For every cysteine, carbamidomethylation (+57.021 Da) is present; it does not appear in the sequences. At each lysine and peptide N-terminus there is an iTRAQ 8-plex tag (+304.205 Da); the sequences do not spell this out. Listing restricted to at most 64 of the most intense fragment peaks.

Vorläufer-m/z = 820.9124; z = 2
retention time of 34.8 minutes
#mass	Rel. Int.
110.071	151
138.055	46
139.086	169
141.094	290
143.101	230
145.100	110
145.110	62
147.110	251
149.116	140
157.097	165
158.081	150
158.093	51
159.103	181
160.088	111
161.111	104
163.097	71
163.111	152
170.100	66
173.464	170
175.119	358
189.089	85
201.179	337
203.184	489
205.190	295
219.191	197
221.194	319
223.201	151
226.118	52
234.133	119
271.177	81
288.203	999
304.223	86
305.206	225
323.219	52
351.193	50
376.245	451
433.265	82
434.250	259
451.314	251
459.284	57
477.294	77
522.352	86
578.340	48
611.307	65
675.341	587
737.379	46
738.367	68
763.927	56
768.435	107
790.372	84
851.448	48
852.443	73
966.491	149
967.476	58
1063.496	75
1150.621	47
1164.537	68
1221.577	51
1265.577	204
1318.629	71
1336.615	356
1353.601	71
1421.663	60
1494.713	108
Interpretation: ATTCLDGSQDLR (prob. 0.99)
Modifications: only the fixed ones; Theoretical neutral mass: 1639.8142 Da; Error: -2.4 ppm; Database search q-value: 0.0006
Marked peaks:
158.093 y1-NH3
175.119 y1
271.177 y2-NH3
288.203 y2
376.245 b1
459.284 b2-H2O
477.294 b2
578.340 b3
675.341 y6
738.367 b4
790.372 y7
851.448 b5
966.491 b6
1063.496 y9
1164.537 y10
1221.577 b9-NH3
1265.577 y11
1336.615 b10-NH3
1353.601 b10

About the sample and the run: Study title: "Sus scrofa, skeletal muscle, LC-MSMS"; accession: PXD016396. Source organism: Sus scrofa domesticus. Sample details: run type: fraction series; strain: Duroc x Landrace x Large White crossbred; material: longissimus dorsi skeletal muscle; multiplexed diets: control (1.31% lysine), lysine deficiency (0.83% lysine), lysine rescue, pooled reference; fraction: 8. Digestion of the proteins employed trypsin. The measurements used Orbitrap Fusion as the mass spectrometer and HCD for fragmentation.